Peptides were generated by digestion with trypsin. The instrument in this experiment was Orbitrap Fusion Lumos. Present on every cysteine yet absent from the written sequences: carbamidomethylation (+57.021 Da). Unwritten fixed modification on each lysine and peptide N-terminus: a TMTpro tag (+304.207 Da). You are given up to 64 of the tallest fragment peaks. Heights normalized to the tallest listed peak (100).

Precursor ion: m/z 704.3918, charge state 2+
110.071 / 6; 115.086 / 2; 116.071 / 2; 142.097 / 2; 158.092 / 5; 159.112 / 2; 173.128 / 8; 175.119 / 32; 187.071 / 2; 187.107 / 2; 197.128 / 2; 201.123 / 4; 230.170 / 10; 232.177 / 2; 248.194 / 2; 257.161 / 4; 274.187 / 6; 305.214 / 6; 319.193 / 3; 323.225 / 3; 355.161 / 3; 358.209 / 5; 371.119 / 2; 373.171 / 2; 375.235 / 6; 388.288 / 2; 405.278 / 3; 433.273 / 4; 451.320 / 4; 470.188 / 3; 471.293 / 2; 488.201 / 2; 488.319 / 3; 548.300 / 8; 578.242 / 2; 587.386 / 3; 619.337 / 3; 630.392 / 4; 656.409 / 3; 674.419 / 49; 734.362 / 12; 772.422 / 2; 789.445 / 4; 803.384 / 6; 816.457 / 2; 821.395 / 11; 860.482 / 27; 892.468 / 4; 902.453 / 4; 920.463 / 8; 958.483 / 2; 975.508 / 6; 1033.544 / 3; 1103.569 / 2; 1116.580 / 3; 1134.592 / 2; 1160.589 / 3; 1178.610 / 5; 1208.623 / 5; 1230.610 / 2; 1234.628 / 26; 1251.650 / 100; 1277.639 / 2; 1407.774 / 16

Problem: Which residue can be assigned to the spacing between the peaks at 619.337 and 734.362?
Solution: The match is aspartate (D): gap 115.025, residue mass 115.027.

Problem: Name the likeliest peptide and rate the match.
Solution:
  QDADSVITVR	99%

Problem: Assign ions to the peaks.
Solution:
158.092 y1-17
159.112 int. SV-28
173.128 int. TV-28
175.119 y1
187.071 int. DA
187.107 int. SV
201.123 int. TV
257.161 y2-17
274.187 y2
305.214 tag ion
358.209 y3-17
373.171 int. ADSV
375.235 y3
405.278 a1
433.273 b1
471.293 y4-17
488.319 y4
548.300 b2
587.386 y5
619.337 b3
656.409 y6-18
674.419 y6
734.362 b4
772.422 y7-17
789.445 y7
803.384 b5-18
821.395 b5
860.482 y8
892.468 a6
902.453 b6-18
920.463 b6
958.483 y9-17
975.508 y9
1033.544 b7
1116.580 b8-18
1134.592 b8
1407.774 p